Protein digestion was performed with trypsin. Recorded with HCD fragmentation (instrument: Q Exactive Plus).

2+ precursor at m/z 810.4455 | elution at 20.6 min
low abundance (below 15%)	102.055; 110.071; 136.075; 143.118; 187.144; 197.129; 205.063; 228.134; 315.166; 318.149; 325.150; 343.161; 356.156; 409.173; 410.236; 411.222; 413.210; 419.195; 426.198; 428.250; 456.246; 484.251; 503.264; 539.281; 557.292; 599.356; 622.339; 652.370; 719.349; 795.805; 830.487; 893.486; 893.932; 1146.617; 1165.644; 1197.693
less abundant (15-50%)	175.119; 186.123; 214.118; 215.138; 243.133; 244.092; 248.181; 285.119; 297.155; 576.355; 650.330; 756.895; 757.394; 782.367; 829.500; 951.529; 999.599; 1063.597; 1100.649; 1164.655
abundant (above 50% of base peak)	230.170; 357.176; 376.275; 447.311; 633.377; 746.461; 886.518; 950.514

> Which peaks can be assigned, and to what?
376.28 y1 +K(tmt), 447.31 y2 +A, 576.36 y3 +E, 633.38 y4 +G, 746.46 y5 +L, 893.49 y6 +M(ox), 950.51 y7 +G, 1063.60 y8 +L, 1164.66 y9 +T, 243.13 b2 +LE, 357.18 b3 +N, 456.25 b4 +V, 557.29 b5 +T, 829.50 y6-CH4SO, 886.52 y7-CH4SO, 999.60 y8-CH4SO, 1100.65 y9-CH4SO, 539.28 b5-H2O, 652.37 b6-H2O, 215.14 a2, 428.25 a4, 186.12 NV-CO internal, 205.06 GM(ox) internal, 214.12 NV internal, 244.09 EN internal, 297.16 NVT-H2O internal, 315.17 NVT internal, 318.15 LGM(ox) internal, 325.15 ENV-H2O internal, 343.16 ENV internal, 419.20 TLGM(ox) internal, 102.06 imm E, 230.17 whole tag

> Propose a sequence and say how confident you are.
LENVTLGM(ox)LGEAK(tmt)
Confidence: 99%
Other contenders: none

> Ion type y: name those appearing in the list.
y1, y2, y3, y4, y5, y6, y7, y8 and y9.

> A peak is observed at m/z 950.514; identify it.
Identity of m/z 950.514: y7 - the last 7 residues (GMLGEAK), charge 1+.

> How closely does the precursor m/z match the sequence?
The theoretical value, m/z 810.4474, yields a relative error of -2.4 ppm.